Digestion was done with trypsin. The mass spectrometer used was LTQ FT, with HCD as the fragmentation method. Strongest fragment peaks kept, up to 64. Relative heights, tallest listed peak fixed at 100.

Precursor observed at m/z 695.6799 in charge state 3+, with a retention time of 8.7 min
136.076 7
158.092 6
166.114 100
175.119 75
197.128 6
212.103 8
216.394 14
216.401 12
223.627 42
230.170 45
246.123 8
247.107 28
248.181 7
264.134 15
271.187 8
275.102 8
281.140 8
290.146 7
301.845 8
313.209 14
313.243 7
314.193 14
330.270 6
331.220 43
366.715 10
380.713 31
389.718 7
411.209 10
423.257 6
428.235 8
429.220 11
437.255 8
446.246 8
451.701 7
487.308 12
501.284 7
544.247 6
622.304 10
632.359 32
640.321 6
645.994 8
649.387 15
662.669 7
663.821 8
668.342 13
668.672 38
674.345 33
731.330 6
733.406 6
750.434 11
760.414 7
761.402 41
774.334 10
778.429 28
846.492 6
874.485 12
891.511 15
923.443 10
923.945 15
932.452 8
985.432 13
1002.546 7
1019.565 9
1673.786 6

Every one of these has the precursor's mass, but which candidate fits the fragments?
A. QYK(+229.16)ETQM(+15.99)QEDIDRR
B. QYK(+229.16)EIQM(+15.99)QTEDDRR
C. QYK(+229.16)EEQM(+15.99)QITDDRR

QYK(+229.16)EIQM(+15.99)QTEDDRR (B). The number of matched b and y ions is 9 for A, 11 for B and 9 for C.

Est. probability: 0.99
Peaks accounted for:
y1	175.119
y2	331.220
y2++	166.114
y3	446.246
y3++	223.627
y4++	281.140
b3	649.387
b4	778.429
b4++	389.718
b5	891.511
b6	1019.565
y1-NH3	158.092
y2-H2O	313.209
y2-NH3	314.193
y3-H2O	428.235
y3-NH3	429.220
y4-NH3	544.247
y6-NH3	774.334
y7-NH3++	451.701
b2-NH3	275.102
b3-NH3	632.359
b4-H2O	760.414
b4-NH3	761.402
b4-H2O++	380.713
b5-NH3	874.485
b5-H2O++	437.255
b6-NH3	1002.546
b6-H2O++	501.284
a2	264.134
a4	750.434
precursor-CH4SO+++	674.345
int(K(+229.16)E)	487.308
immonium Y	136.076
whole tag	230.170